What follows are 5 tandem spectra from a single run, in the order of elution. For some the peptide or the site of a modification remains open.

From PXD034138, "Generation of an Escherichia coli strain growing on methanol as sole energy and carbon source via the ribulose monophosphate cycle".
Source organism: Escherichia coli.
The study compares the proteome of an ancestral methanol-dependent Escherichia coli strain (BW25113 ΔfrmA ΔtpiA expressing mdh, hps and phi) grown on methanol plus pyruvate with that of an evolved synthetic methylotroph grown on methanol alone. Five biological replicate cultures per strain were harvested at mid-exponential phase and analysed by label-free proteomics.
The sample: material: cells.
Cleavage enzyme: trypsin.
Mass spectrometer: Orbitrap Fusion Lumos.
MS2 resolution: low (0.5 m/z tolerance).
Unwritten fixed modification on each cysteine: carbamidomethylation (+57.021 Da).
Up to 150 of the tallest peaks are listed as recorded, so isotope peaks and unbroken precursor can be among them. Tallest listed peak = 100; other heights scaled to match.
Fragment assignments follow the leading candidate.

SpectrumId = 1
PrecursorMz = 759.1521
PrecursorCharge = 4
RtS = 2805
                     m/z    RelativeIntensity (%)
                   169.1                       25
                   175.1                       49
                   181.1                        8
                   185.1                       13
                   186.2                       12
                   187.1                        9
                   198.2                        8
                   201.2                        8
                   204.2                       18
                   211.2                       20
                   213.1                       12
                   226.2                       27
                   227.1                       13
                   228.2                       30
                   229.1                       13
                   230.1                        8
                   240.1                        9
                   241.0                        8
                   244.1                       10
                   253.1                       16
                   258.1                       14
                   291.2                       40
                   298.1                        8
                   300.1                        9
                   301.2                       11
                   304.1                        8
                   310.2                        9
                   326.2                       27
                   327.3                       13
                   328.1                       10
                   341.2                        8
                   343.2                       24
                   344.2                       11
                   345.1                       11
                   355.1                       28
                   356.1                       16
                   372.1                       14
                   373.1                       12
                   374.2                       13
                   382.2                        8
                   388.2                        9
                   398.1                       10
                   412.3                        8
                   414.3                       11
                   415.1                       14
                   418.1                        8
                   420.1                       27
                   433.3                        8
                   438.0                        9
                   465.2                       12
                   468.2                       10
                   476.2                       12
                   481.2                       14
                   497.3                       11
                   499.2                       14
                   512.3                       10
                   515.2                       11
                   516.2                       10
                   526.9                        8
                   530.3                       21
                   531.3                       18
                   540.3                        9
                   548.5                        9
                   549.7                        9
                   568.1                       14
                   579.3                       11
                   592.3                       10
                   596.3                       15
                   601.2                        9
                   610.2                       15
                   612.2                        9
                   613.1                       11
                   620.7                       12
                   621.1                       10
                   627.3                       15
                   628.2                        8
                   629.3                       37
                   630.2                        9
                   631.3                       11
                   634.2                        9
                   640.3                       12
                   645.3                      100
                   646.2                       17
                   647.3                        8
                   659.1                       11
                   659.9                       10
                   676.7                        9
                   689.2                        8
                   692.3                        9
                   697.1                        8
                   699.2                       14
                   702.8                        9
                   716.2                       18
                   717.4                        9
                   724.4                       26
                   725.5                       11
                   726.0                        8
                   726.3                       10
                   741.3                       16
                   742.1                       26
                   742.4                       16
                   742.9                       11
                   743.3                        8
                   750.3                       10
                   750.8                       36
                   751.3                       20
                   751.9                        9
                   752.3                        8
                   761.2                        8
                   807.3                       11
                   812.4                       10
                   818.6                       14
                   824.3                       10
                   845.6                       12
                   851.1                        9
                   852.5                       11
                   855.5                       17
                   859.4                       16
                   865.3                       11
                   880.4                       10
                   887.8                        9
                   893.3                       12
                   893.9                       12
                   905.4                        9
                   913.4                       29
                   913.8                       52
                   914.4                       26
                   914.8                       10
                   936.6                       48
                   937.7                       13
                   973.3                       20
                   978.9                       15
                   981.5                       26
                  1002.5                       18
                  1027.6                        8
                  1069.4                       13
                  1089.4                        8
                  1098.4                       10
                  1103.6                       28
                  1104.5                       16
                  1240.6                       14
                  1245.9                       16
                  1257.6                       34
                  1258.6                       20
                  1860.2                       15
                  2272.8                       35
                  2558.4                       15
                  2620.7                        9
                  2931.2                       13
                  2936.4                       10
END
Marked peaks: 175.1 y1+ +R; 343.2 y3+ +PA; 414.3 y4+ +A; 515.2 y5+ +T; 629.3 y6+ +N; 905.4 y8+ +FE; 1002.5 y9+ +P; 1089.4 y10+ +S; 1257.6 y12+ +PA; 750.8 y14++ +SR; 913.8 y17++ +PVE; 936.6 y25+++; 981.5 b8+; 702.8 b12++; 512.3 b13+++ +E; 973.3 b17++; 326.2 y3-NH3+; 497.3 y5-H2O+; 741.3 y7-NH3+; 1240.6 y12-NH3+; 468.2 b4-NH3+; 692.3 b6-H2O+; 228.2 b2+ or y2-H2O+; 630.2 y6+ 13C; 1258.6 y12+ 13C
Best match: VQEQPKRDVKPVESRPASPFENTAPAR [firm, 99%]

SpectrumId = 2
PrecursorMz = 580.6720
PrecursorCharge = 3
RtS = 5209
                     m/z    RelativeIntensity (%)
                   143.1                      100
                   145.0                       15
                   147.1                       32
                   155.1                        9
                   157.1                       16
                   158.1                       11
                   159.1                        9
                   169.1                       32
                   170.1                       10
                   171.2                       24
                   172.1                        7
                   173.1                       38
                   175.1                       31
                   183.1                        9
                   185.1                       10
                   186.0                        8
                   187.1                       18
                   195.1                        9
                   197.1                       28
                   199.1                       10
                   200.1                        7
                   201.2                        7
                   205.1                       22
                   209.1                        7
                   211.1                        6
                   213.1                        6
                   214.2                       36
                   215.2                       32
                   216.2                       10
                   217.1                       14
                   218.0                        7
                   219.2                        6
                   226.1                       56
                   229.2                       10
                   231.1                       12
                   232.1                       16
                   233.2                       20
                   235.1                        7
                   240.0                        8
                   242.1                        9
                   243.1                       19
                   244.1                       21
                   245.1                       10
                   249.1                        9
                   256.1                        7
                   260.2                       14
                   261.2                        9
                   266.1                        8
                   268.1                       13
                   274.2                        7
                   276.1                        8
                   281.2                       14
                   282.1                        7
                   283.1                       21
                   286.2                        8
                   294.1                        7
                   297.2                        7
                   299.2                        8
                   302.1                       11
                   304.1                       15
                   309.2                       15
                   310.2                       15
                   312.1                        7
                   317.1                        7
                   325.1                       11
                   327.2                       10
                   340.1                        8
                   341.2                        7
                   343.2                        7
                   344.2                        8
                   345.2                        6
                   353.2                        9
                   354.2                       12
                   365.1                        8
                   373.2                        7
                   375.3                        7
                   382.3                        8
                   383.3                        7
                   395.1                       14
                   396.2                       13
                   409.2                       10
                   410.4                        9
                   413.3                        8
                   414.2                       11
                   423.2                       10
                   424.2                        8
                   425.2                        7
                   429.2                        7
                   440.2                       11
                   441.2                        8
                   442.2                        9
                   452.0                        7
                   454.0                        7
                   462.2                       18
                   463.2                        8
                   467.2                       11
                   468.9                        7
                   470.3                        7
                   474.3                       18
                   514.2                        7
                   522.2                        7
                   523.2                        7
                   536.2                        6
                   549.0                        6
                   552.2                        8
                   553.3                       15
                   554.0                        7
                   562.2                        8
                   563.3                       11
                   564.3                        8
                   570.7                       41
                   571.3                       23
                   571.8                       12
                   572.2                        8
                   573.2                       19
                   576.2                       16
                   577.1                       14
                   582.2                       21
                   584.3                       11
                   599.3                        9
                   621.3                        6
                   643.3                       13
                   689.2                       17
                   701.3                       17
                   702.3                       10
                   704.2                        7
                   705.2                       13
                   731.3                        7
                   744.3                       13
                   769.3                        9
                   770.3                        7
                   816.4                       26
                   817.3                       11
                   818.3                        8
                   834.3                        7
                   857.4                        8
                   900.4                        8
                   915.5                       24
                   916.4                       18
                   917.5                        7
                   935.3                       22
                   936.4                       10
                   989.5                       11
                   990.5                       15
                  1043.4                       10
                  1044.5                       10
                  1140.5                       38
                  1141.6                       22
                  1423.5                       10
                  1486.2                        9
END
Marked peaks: 175.1 y1+ +R; 474.3 y4+ +VLS; 573.2 y5+ +V; 701.3 y6+ +K; 816.4 y7+ +D; 915.5 y8+ +V; 1043.4 y9+ +Q; 522.2 y9++; 1140.5 y10+ +P; 570.7 y10++; 621.3 y11++ +T; 143.1 b2+ +AA; 214.2 b3+ +A; 327.2 b4+ +L; 413.3 b9++; 584.3 b12++ +VDK; 244.1 y2-H2O+; 309.2 b4-H2O+; 340.1 b8-H2O++; 817.3 y7+ 13C; 916.4 y8+ 13C; 1141.6 y10+ 13C
Best match: AAALTATPQVDKVVLSR [firm, 99%]

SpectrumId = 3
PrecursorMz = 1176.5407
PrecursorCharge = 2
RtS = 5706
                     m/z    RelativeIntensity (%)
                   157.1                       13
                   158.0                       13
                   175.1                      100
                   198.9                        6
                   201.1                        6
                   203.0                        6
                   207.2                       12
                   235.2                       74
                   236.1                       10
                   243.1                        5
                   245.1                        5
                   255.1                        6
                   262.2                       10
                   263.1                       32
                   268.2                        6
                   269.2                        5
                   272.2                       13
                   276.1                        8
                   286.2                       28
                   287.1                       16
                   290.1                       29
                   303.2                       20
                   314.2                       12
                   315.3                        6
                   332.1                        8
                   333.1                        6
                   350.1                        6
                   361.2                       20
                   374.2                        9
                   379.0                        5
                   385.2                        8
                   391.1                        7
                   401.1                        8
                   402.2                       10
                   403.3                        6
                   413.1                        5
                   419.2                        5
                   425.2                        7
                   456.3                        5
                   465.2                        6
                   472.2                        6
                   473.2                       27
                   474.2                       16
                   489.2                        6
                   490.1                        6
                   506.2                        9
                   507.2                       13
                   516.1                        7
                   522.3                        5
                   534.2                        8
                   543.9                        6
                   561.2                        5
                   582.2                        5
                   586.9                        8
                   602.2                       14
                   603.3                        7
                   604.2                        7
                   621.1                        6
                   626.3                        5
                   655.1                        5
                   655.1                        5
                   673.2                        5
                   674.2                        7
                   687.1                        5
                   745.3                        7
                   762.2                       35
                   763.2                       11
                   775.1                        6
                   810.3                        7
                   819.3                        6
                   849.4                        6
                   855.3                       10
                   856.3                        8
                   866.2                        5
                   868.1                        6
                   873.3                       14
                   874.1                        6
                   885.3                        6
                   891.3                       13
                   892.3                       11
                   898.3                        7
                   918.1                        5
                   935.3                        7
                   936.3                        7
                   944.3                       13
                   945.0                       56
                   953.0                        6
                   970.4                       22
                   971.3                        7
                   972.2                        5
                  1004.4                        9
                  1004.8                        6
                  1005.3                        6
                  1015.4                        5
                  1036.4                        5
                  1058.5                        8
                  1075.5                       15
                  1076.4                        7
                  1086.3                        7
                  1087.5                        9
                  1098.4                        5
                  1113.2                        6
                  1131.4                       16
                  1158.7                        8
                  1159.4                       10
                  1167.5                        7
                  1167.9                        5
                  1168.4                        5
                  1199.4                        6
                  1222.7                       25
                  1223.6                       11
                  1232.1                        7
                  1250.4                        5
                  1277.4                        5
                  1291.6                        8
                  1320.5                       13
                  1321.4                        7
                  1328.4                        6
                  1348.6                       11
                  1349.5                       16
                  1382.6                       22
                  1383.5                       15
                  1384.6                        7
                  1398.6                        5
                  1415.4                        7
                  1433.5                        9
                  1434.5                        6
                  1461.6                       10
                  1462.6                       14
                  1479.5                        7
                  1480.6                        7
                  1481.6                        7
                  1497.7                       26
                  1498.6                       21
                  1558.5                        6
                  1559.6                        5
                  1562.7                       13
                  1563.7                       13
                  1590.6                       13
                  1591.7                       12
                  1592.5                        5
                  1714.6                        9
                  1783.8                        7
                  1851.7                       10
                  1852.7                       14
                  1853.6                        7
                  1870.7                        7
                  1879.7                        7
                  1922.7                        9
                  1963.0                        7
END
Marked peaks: 175.1 y1+ +R; 303.2 y2+ +K; 402.2 y3+ +V; 473.2 y4+ +A; 602.2 y5+ +E; 762.2 y6+ +C; 891.3 y7+ +E; 1004.4 y8+ +L; 1075.5 y9+ +A; 1222.7 y10+ +F; 1382.6 y11+ +C; 1497.7 y12+ +D; 944.3 y15++ +SFR; 263.1 b2+ +YV; 350.1 b3+ +S; 465.2 b4+ +D; 855.3 b7+ +SFR; 970.4 b8+ +D; 1348.6 b11+ +CFA; 1461.6 b12+ +L; 1590.6 b13+ +E; 1879.7 b15+ +CE; 157.1 y1-H2O+; 158.0 y1-NH3+; 286.2 y2-NH3+; 385.2 y3-NH3+; 456.3 y4-NH3+; 745.3 y6-NH3+; 1058.5 y9-NH3+; 1783.8 y14-NH3+; 1870.7 y15-NH3+; 245.1 b2-H2O+; 332.1 b3-H2O+; 534.2 b5-H2O+; 235.2 a2+; 1320.5 a11+; 1562.7 a13+; 1167.5 prec-H2O++; 603.3 y5+ 13C; 763.2 y6+ 13C; 971.3 b8+ 13C; 1076.4 y9+ 13C; 1223.6 y10+ 13C; 1383.5 y11+ 13C; 1498.6 y12+ 13C; 1591.7 b13+ 13C
Best match: YVSDSFRDCFALECEAVKR [firm, 99%]

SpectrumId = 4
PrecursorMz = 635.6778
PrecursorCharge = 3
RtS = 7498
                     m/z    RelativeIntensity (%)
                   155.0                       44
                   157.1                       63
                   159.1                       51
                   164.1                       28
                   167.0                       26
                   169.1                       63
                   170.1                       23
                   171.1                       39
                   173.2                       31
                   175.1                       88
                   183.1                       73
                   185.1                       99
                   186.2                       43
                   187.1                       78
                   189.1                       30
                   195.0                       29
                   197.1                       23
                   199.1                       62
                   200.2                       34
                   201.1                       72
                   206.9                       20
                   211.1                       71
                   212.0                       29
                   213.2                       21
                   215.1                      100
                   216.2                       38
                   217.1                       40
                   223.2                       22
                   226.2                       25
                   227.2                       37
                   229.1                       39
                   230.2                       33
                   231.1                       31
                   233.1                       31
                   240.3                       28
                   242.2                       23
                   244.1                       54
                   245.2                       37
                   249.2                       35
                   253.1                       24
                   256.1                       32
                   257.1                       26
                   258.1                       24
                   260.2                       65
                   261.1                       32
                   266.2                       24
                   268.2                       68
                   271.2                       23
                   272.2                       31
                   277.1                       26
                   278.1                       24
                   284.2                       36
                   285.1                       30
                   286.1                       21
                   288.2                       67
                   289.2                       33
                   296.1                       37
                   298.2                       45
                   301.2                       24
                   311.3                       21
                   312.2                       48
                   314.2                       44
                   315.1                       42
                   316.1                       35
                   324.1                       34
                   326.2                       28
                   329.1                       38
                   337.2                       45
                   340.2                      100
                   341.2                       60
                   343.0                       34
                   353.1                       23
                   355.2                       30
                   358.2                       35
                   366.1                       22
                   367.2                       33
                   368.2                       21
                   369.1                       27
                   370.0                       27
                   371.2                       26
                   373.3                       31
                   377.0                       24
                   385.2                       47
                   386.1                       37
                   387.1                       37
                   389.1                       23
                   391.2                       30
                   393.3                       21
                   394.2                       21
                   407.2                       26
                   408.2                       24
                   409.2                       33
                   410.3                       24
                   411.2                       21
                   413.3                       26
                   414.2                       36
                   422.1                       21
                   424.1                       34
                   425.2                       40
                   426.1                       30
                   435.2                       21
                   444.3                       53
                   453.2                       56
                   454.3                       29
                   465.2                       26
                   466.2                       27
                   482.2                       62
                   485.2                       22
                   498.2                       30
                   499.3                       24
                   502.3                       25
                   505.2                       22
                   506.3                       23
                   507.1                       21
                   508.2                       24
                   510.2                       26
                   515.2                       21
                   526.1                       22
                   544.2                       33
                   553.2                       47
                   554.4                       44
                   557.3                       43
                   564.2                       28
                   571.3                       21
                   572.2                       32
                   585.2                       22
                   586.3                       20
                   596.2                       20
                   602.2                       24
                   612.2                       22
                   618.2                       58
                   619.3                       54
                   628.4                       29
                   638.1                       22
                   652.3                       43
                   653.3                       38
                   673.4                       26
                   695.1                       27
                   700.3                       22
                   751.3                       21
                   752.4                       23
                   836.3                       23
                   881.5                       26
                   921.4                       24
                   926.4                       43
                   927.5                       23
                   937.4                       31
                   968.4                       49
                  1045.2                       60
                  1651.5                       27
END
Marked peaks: 175.1 y1+ +R; 288.2 y2+ +L; 444.3 y8++; 557.3 y10++ +LI; 695.1 y12++ +FQ; 502.3 y13+++ +D; 453.2 b8++; 157.1 y1-H2O+; 752.4 y13++ or b14++
Best match: QVSSDFQLIAGTVRDLR [fair, 80%]

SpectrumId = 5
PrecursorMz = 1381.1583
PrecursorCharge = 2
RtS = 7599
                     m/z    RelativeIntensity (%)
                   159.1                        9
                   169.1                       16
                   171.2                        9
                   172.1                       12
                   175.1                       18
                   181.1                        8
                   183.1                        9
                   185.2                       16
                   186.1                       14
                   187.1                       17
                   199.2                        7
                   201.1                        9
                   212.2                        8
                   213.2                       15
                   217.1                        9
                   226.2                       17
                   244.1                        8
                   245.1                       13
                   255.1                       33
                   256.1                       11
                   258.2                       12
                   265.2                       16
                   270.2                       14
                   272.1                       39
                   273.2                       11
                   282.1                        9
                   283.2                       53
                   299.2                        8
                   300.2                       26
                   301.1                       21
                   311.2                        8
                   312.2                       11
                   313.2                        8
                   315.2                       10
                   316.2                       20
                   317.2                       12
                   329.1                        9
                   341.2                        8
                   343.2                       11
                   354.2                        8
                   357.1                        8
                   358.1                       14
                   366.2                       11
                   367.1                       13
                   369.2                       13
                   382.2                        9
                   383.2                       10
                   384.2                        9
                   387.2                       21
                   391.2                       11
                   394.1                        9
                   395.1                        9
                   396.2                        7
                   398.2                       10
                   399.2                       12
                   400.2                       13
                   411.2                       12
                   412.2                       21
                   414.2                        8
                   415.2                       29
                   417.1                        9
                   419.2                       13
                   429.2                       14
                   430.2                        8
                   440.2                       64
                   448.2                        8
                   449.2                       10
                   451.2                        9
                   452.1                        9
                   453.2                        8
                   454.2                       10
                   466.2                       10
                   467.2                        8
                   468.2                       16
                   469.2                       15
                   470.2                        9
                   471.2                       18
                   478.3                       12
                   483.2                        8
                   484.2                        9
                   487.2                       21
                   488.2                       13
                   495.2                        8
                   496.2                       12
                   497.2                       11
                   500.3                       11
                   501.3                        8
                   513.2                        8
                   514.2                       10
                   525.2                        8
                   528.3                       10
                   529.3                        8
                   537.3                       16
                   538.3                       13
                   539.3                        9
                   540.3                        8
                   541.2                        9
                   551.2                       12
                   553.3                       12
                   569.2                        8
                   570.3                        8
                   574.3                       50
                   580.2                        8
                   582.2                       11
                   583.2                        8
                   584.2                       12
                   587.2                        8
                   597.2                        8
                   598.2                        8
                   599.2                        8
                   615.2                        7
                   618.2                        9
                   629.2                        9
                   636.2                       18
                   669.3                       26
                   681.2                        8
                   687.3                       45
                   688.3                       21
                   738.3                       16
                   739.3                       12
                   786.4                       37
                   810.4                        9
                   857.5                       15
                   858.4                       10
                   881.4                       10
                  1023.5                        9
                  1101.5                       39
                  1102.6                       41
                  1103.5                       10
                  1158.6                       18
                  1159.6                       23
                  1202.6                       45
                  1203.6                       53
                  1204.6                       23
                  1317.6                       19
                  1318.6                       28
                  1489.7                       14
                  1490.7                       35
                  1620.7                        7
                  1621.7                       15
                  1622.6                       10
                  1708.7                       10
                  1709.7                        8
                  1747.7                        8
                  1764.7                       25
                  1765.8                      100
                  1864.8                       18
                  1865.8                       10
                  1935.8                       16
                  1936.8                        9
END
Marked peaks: 175.1 y1+ +R; 272.1 y2+ +P; 400.2 y3+ +Q; 487.2 y4+ +S; 574.3 y5+ +S; 687.3 y6+ +L; 786.4 y7+ +V; 857.5 y8+ +A; 1101.5 y10+ +PF; 1202.6 y11+ +T; 1317.6 y12+ +D; 1489.7 y14+ +GD; 1620.7 y15+ +M; 1764.7 y17+ +GS; 213.2 b2+ +VL; 270.2 b3+ +G; 399.2 b4+ +E; 513.2 b5+ +N; 570.3 b6+ +G; 255.1 y2-NH3+; 669.3 y6-H2O+; 1747.7 y17-NH3+; 495.2 b5-H2O+; 496.2 b5-NH3+; 553.3 b6-NH3+; 681.2 b7-NH3+; 810.4 b8-NH3+; 881.4 b9-NH3+; 185.2 a2+; 688.3 y6+ 13C; 858.4 y8+ 13C
Best match: VLGENGQEAVGSMGDDTPFAVLSSQPR [firm, 99%]